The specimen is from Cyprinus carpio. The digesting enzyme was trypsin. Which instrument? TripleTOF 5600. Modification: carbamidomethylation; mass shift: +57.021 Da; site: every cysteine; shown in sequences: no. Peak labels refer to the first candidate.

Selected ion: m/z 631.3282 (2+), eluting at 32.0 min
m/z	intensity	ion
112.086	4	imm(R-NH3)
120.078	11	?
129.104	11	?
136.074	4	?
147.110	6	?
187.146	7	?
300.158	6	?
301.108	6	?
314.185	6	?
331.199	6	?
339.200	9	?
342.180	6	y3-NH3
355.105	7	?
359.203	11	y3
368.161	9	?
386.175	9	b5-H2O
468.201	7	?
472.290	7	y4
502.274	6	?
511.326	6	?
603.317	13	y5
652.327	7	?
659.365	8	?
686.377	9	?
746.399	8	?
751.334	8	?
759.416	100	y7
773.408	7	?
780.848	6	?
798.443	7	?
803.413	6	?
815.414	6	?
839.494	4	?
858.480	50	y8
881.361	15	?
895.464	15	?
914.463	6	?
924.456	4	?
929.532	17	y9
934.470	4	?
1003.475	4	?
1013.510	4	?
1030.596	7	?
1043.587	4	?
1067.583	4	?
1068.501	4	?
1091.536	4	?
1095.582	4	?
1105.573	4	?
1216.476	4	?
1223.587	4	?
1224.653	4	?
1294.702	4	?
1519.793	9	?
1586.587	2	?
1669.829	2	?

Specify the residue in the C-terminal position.
That is arginine (R).

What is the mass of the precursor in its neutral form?
1260.642 Da = 2 × (m/z − 1.00728).

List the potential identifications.
SGSTAVGVMISPR (0.99)

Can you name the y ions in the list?
y3, y4, y5, y7, y8 and y9.

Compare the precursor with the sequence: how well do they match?
m/z (calc) = 631.3321; error = -6.2 ppm.